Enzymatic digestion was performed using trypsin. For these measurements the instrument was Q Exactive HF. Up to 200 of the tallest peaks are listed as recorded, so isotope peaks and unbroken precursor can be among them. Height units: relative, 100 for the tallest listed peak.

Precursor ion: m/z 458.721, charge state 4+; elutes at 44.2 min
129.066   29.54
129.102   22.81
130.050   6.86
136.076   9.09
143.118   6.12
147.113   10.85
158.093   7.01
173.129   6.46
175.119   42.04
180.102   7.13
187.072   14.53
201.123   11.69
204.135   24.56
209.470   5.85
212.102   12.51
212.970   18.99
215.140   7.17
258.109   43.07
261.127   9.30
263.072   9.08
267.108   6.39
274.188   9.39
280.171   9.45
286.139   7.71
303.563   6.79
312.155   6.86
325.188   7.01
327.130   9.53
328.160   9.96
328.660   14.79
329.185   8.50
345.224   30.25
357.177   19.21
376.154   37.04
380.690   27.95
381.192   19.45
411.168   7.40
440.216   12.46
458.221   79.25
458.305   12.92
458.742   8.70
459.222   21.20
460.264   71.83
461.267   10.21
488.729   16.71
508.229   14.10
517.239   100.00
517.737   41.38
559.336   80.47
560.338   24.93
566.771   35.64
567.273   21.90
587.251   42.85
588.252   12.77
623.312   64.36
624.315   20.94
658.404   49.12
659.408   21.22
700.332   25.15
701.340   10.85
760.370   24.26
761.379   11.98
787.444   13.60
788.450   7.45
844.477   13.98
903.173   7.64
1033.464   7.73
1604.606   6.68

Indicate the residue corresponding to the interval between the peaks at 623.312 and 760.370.
That is a gap of 137.058, so it matches histidine (H) (residue mass 137.059).

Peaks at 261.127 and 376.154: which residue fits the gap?
Peak-to-peak difference 115.027; matches aspartate (D), residue mass 115.027.

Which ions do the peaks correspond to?
175.12 is y1 +R, 345.22 is y3 +VA, 623.31 is y5 +YD, 760.37 is y6 +H, 380.69 is y6^2, 488.73 is y8^2 +SE, 1033.46 is y9 +G, 517.24 is y9^2, 566.77 is y10^2 +V, 261.13 is b2 +IM(ox), 376.15 is b3 +D, 587.25 is b5 +PN, 700.33 is b6 +I, 158.09 is y1-NH3, 508.23 is y9-H2O^2, 312.16 is b3-CH4SO, 212.10 is int. PN, 267.11 is int. EH, 286.14 is int. DVA, 325.19 is int. PNI, 327.13 is int. DPN, 440.22 is int. DPNI, 136.08 is immonium Y, 381.19 is y6^2 isotope, 517.74 is y9^2 isotope, 567.27 is y10^2 isotope, 588.25 is b5 isotope, 624.32 is y5 isotope, 701.34 is b6 isotope, 761.38 is y6 isotope

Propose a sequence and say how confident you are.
{"IM(ox)DPNIVGSEHYDVAR": "99%"}
Further peaks fit a co-eluting peptide: AGEVVWVR (2+, m/z 458.26): 129.07 is b2, 258.11 is b3, 274.19 is y2, 357.18 is b4, 460.26 is y3, 559.34 is y4, 658.40 is y5, 787.44 is y6